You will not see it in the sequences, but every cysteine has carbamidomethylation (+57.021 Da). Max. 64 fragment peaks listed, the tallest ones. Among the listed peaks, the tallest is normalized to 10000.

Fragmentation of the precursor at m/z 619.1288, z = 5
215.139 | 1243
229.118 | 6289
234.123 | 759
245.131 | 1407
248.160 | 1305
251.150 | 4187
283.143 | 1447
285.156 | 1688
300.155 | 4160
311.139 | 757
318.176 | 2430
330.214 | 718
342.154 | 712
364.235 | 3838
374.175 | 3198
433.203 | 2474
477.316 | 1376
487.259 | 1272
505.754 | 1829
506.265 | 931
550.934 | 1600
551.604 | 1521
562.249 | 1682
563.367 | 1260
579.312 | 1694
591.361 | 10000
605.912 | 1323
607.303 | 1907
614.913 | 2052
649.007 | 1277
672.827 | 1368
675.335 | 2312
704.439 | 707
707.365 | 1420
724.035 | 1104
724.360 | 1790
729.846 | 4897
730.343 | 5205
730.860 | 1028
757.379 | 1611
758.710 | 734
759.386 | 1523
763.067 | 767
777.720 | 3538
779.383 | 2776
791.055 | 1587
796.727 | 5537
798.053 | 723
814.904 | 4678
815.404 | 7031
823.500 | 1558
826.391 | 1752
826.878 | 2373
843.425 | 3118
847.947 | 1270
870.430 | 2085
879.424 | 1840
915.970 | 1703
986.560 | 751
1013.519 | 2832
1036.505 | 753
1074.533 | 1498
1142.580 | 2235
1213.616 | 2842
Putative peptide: LHLLNIGGSQDIHVVHFHGQTLLEN(+0.98)GNK, good, 85%
Modifications: deamidation on N25 | Chemical formula: C137H215N41O41 | Calculated monoisotopic mass: 3090.5999 Da | Precursor mass error: +2.5 ppm | Cleavages seen: 13 of 27 | From protein: Coagulation factor V (F5, P12259) | Organism: Homo sapiens | Neutral mass: 3090.608 Da | Order not fixed by the main ion series: L1-H2, S9-I12, H13-H18, G19-L22, G26-K28
What each peak is: 251.150 -> b_2+, 285.156 -> NIG internal, 318.176 -> y_3+, 342.154 -> FHG internal, 364.235 -> b_3+, 433.203 -> y_4+, 477.316 -> b_4+, 562.249 -> y_5+, 563.367 -> a_5+, 591.361 -> b_5+, 675.335 -> y_6+, 704.439 -> b_6+, 758.710 -> y_20+++, 777.720 -> y_21+++, 796.727 -> y_22+++, 915.970 -> y_16++, 1074.533 -> y_10+

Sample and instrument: Sample from Homo sapiens. The sample: material: peripheral blood mononuclear cell nuclear extract; treatment: none (nuclear proteome); extract: nuclear extract, FASP digest; method: label-free, SAX fractionation; fraction: SAX pH 4. Protease used: trypsin. Fragmentation used: HCD.